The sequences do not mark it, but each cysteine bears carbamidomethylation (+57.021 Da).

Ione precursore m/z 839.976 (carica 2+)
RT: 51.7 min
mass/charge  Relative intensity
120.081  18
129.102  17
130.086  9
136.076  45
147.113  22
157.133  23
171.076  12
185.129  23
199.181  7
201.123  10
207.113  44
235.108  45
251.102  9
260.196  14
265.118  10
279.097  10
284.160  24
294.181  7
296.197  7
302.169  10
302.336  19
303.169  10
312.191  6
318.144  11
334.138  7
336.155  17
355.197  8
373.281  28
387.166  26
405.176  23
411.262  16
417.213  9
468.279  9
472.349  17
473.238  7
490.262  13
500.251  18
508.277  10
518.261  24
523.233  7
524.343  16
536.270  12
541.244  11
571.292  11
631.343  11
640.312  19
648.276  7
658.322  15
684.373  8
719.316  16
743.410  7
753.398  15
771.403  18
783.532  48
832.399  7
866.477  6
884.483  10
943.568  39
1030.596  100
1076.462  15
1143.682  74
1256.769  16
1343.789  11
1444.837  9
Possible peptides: {"AYTSLLSCPTLVIIK": 0.99}
Modifications: only the fixed ones
Calculated monoisotopic mass: 1677.9375 Da
Cleavages seen: 11 of 14
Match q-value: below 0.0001
Protein match: Transketolase (QR46_3322, A0A132NRR6)
Peak identities:
129.102: y1-H2O
130.086: y1-NH3
136.076: immonium Y
147.113: y1
201.123: internal SL
207.113: a2
235.108: b2
260.196: y2
265.118: internal YT
284.160: internal TSL-H2O
294.181: internal PTL-H2O
302.169: internal TSL
312.191: internal PTL
318.144: b3-H2O
336.155: b3
373.281: y3
405.176: b4-H2O
411.262: internal PTLV
472.349: y4
508.277: a5
518.261: b5-H2O
524.343: internal PTLVI
536.270: b5
631.343: b6-H2O
783.532: y7
943.568: y8
1030.596: y9
1143.682: y10
1256.769: y11
1343.789: y12
1444.837: y13

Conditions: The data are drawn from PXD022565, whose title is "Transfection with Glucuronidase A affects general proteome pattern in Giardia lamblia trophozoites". This one is from Giardia duodenalis assemblage B. Sample conditions: strain: WBC6; material: trophozoites; genotype: wild type (untransfected); medium: modified TYI-S-33. The proteins underwent trypsin digestion. Fragment spectra were generated by HCD and measured on Q Exactive HF.